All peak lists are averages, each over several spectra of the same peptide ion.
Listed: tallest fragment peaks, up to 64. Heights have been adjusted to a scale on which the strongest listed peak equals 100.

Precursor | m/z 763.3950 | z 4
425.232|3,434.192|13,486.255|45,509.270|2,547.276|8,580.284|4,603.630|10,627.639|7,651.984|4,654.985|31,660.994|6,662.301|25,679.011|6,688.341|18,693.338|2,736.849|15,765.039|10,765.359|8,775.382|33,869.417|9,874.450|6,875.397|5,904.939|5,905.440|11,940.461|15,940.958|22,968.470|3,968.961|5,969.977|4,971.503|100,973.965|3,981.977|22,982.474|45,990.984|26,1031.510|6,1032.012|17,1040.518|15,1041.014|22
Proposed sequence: VPYPEELLHHEQPPAAATVPVIDLSGDR
Estimated confidence: very likely
Theoretical neutral mass: 3049.5509 Da | Matched intensity: 82% | Bond coverage: 11 of 27 | Order not shown by the fragments: V1-Q12, P13-A15, S25-R28
Annotated peaks:
  425.232 int PVID
  434.192 y_4
  486.255 y_9++
  509.270 int PPAAAT
  547.276 y_5
  603.630 b_16+++
  660.994 b_18+++
  662.301 y_6
  736.849 b_12++
  775.382 y_7
  869.417 b_15++
  874.450 y_8
  904.939 b_16++
  905.440 b_16++ M+1
  940.461 b_17++
  940.958 b_17++ M+1
  971.503 y_9
  981.977 b_18-H2O++
  982.474 b_18-NH3++
  990.984 b_18++
  1031.510 b_19-H2O++
  1032.012 b_19-NH3++
  1040.518 b_19++
  1041.014 b_19++ M+1

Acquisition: Species: Zea mays. The peptide ions were fragmented by CID.